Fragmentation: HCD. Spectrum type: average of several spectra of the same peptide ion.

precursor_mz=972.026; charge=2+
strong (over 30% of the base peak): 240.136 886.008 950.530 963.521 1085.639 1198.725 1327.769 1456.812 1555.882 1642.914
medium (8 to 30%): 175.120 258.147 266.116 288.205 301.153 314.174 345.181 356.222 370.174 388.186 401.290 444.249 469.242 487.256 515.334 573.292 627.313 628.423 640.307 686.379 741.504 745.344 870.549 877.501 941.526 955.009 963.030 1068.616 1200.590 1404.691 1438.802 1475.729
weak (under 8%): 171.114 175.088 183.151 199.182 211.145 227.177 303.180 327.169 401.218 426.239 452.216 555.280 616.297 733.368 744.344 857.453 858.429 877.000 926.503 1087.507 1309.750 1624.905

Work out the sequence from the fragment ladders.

The precursor sits at m/z 972.026 with charge 2+, so the neutral mass is 1942.037 Da.

y series, read from the C-terminus, beginning at water plus a proton (19.018):
y1 175.120: +156.102 = R
y2 288.205: +113.085 = L/I
y3 401.290: +113.085 = L/I
y4 515.334: +114.044 = N
y5 628.423: +113.089 = L/I
y6 741.504: +113.081 = L/I
y7 870.549: +129.045 = E
y9 1085.639: +215.090 = a gap that fits N + T, or Q + S (order open)
y10 1198.725: +113.086 = L/I
y11 1327.769: +129.044 = E
y12 1456.812: +129.043 = E
y13 1555.882: +99.070 = V
y14 1642.914: +87.032 = S
What is left from the last y ion to MH+: 300.13 = a gap that fits H + Y, or N + W (order open)

For the b series, read from the N-terminus and start from a proton (1.007):
b? 301.153: +300.146 = a gap, left open
b? 388.186: +87.033 = S
b? 487.256: +99.070 = V
b? 616.297: +129.041 = E
b? 745.344: +129.047 = E
b? 858.429: +113.085 = L/I

These steps get as far as [gap 300.146]SVEEL[gap 215.090]ELLNLLR, leaving the gaps open. L stands for leucine or isoleucine, which have the same mass.

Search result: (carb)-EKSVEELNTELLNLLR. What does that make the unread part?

300.146 = (carb)-EK (calculated 300.143)
215.090 = NT (calculated 215.091)
The whole peptide comes to 1942.037 Da, against 1942.037 measured.

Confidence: 85%
Close rivals: EK(carb)SVEELNTELLNLLR (prob. 15%)
Ion assignments, assuming the first: 175.120 -> y(1), 288.205 -> y(2), 401.290 -> y(3), 515.334 -> y(4), 628.423 -> y(5), 741.504 -> y(6), 870.549 -> y(7), 1085.639 -> y(9), 1198.725 -> y(10), 1327.769 -> y(11), 1456.812 -> y(12), 1555.882 -> y(13), 1642.914 -> y(14), 886.008 -> y(15)++, 301.153 -> b(2), 388.186 -> b(3), 487.256 -> b(4), 616.297 -> b(5), 745.344 -> b(6), 858.429 -> b(7), 1068.616 -> y(9)-NH3, 1309.750 -> y(11)-H2O, 1438.802 -> y(12)-H2O, 1624.905 -> y(14)-H2O, 877.000 -> y(15)-H2O++, 877.501 -> y(15)-NH3++, 370.174 -> b(3)-H2O, 469.242 -> b(4)-H2O, 963.030 -> parent-H2O++, 963.521 -> parent-NH3++, 199.182 -> internal LL-CO, 227.177 -> internal LL, 356.222 -> internal ELL, 444.249 -> internal KSVE